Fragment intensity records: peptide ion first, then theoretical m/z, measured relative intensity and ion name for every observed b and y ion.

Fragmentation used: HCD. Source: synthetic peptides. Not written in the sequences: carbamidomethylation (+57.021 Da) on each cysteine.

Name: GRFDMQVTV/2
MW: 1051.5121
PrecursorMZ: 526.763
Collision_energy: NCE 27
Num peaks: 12
118.086 13 y1
219.134 67 y2
304.136 1 b5^2
318.202 3 y3
368.166 16 b6^2
417.700 12 b7^2
468.224 39 b8^2
476.225 6 b4
607.266 11 b5
735.324 66 b6
834.393 100 b7
935.440 17 b8

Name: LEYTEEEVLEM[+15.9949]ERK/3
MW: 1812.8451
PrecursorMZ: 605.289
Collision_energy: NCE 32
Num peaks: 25
147.113 7 y1
243.134 100 b2
303.214 17 y2
354.671 2 y5^2
406.197 3 b3
411.213 5 y6^2
432.257 8 y3
460.747 6 y7^2
507.245 1 b4
525.268 7 y8^2
579.292 20 y4
589.790 20 y9^2
654.311 34 y10^2
704.835 59 y11^2
708.334 37 y5
765.330 2 b6
786.367 96 y12^2
821.419 50 y6
850.888 23 y13^2
920.487 23 y7
993.441 2 b8
1049.530 17 y8
1178.572 14 y9
1307.615 11 y10
1408.662 4 y11

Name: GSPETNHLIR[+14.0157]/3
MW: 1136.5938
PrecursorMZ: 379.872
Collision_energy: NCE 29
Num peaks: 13
145.061 54 b2
189.135 52 y1
276.684 45 y4^2
302.219 84 y2
333.706 22 y5^2
384.230 49 y6^2
415.303 100 y3
448.751 52 y7^2
497.277 72 y8^2
552.362 45 y4
666.405 30 y5
767.452 65 y6
896.495 36 y7